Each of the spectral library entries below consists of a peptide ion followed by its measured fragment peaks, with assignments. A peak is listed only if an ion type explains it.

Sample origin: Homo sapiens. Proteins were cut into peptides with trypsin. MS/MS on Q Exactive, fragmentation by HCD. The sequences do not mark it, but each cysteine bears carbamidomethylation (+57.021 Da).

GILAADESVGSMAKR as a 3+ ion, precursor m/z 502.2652
> 102.055:5% [Imm-E]
> 115.087:7% [internal-AA-CO]
> 143.081:8% [internal-AA]
> 143.118:92% [a2]
> 157.133:24% [internal-LA-CO]
> 158.092:4% [y1-NH3]
> 159.076:4% [internal-AD-CO]
> 159.112:4% [internal-SV-CO]
> 171.113:30% [b2]
> 175.119:18% [y1]
> 185.128:21% [internal-LA]
> 187.071:13% [internal-AD]
> 187.107:2% [internal-SV]
> 199.071:3% [internal-ES-H2O]
> 200.139:14% [internal-AK]
> 217.082:7% [internal-ES]
> 245.077:14% [internal-DE]
> 256.165:3% [internal-LAA]
> 258.108:11% [internal-AAD]
> 284.197:15% [b3]
> 303.214:4% [y2]
> 314.098:6% [internal-DES-H2O]
> 316.114:6% [internal-ADE]
> 332.109:6% [internal-DES]
> 371.192:3% [internal-LAAD]
> 374.250:6% [y3]
> 374.709:3% [y7^2]
> 387.150:4% [internal-AADE]
> 403.145:6% [internal-ADES]
> 418.226:7% [y8^2]
> 473.741:8% [y9-H2O^2]
> 482.747:13% [y9^2]
> 505.291:6% [y4]
> 540.261:15% [y10^2]
> 566.773:4% [y11-H2O^2]
> 575.779:22% [y11^2]
> 592.322:14% [y5]
> 602.288:3% [y12-H2O^2]
> 611.298:26% [y12^2]
> 632.319:4% [y6-NH3]
> 649.344:100% [y6]
> 667.839:14% [y13^2]
> 748.412:36% [y7]
> 835.443:47% [y8]
> 946.469:4% [y9-H2O]
> 964.486:19% [y9]
> 1079.513:19% [y10]
> 1150.553:14% [y11]
> 1221.580:3% [y12]
Confidence in the match: 0.99

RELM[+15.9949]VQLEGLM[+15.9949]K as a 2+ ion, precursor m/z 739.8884
> 101.071:5% [Imm-Q]
> 101.108:1% [Imm-K]
> 102.055:3% [Imm-E]
> 129.102:26% [y1-H2O]
> 130.086:7% [y1-NH3]
> 147.113:13% [y1]
> 230.150:11% [y2-CH4SO]
> 276.137:3% [y2-H2O]
> 294.148:15% [y2]
> 387.201:2% [b6^2]
> 400.254:6% [y4-CH4SO]
> 464.252:7% [y4]
> 529.297:3% [y5-CH4SO]
> 536.775:4% [b9^2]
> 593.300:3% [y5]
> 617.343:3% [a5]
> 645.336:3% [b5]
> 707.888:100% [p-CH4SO^2]
> 773.397:7% [b6]
> 858.485:2% [a7]
> 886.479:4% [b7]
> 916.474:9% [y8-NH3]
> 951.525:9% [b8-CH4SO]
> 1008.546:6% [b9-CH4SO]
> 1015.523:9% [b8]
> 1072.544:16% [b9]
> 1121.628:10% [b10-CH4SO]
> 1157.632:8% [a10]
> 1185.631:15% [b10]
> 1268.664:5% [b11-CH4SO]
> 1332.666:3% [b11]
Confidence in the match: 0.99